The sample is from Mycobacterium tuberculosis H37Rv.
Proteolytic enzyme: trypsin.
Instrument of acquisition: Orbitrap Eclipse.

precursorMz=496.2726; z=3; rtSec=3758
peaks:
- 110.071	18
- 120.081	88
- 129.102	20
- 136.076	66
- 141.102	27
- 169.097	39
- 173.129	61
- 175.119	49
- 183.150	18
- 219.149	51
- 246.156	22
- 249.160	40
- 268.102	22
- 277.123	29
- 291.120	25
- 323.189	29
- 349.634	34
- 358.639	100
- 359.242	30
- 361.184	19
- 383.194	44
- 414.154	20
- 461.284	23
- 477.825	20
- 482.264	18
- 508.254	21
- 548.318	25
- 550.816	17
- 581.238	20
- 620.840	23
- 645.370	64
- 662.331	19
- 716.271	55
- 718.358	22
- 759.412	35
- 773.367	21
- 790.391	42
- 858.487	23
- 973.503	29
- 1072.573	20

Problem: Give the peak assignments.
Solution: 461.28 (y4); 548.32 (y5); 645.37 (y6); 323.19 (y6 2+); 759.41 (y7); 858.49 (y8); 973.50 (y9); 1072.57 (y10); 620.84 (y12 2+); 129.10 (y1-H2O); 662.33 (b13-NH3 2+); 219.15 (a2); 383.19 (internal PAVD); 482.26 (internal PAVDV); 120.08 (imm F)

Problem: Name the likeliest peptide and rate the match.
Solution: VFPAVDVNPSGTRK (0.99)